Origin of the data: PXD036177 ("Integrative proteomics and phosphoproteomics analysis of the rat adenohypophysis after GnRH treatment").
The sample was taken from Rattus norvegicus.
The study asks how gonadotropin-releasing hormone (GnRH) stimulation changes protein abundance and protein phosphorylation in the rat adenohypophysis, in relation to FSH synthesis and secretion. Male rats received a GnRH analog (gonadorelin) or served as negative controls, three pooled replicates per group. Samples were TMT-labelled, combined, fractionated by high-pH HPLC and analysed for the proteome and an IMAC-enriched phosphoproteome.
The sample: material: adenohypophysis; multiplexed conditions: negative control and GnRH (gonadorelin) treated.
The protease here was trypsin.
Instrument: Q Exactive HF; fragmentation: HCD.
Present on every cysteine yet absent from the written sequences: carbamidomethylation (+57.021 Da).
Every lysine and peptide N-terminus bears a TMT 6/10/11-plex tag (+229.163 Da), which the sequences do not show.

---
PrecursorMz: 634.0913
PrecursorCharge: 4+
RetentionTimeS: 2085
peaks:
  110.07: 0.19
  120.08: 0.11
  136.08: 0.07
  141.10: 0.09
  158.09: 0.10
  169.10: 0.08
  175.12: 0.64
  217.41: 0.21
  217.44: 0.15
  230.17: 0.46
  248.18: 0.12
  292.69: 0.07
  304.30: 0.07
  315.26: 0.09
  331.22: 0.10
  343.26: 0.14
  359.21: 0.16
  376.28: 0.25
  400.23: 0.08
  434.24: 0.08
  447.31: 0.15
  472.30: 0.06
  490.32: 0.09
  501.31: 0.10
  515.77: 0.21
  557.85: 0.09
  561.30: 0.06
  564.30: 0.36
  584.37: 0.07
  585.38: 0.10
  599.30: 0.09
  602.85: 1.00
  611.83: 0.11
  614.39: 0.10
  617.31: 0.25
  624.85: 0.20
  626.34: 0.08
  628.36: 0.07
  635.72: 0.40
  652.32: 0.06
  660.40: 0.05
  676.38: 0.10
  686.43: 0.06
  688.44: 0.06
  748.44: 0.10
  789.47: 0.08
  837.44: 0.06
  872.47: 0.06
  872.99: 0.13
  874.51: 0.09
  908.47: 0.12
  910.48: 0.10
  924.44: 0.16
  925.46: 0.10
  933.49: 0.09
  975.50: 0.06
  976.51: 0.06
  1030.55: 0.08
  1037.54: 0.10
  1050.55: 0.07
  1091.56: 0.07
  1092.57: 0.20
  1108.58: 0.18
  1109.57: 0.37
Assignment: GDGGTPPVGTVAPAPPPLAHDAPGR (highly likely)
Formula: C109[13C]4H178N31[15N]O34; Calculated monoisotopic mass: 2532.3288 Da; Mass error: +2.9 ppm; Bond coverage: 8 of 24; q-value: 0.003; From protein: Euchromatic histone lysine methyltransferase 2 (Ehmt2, A0ABK0L391); Protein positions: 725-749; Taxon: Rattus norvegicus; Neutral mass: 2532.336 Da; Residues the ladder does not order: G1-T5, P6-V8, G9-A14, P17-A19, H20-D21, A22-G24
Ion assignments:
- 175.12: y1
- 400.23: y4
- 652.32: y6
- 933.49: y9
- 1030.55: y10
- 515.77: y10 2+
- 564.30: y11 2+
- 617.31: b5
- 910.48: b8
- 158.09: y1-NH3
- 1109.57: y11-H2O
- 599.30: b5-H2O
- 1050.55: b10-H2O
- 110.07: imm H
- 230.17: tag ion